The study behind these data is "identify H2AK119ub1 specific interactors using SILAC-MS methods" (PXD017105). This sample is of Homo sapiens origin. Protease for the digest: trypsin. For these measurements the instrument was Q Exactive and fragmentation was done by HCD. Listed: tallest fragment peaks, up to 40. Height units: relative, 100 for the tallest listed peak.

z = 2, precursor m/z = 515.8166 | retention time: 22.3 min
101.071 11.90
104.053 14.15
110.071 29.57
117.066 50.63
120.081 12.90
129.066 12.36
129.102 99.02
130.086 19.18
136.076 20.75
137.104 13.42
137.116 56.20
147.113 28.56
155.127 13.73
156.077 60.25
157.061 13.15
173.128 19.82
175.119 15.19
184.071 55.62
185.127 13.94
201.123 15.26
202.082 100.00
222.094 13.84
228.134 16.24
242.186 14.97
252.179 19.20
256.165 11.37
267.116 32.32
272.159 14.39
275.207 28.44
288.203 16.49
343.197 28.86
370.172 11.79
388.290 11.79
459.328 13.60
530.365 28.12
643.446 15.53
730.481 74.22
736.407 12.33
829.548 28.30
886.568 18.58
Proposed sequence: [Carbamidomethyl]-SGVSLAALKK
Confidence: 0.85
Runners-up: something unlisted - 0.15
Modified residues: carbamidomethylation on the N-terminus
Formula: C45H83N13O14
Precursor mass error: +0.4 ppm
Explained intensity: 65%
Precursor neutral mass: 1029.619 Da
Residues whose order the peaks leave open: none
Peaks accounted for:
mz,ion
117.07,a1
129.10,y1-H2O
130.09,y1-NH3
147.11,y1
173.13,int SL-CO
184.07,b2-H2O
185.13,int LA
201.12,int SL
202.08,b2
242.19,int LK
256.17,int LAA
272.16,int SLA
275.21,y2
343.20,int SLAA
370.17,b4-H2O
388.29,y3
459.33,y4
530.37,y5
643.45,y6
730.48,y7
829.55,y8
886.57,y9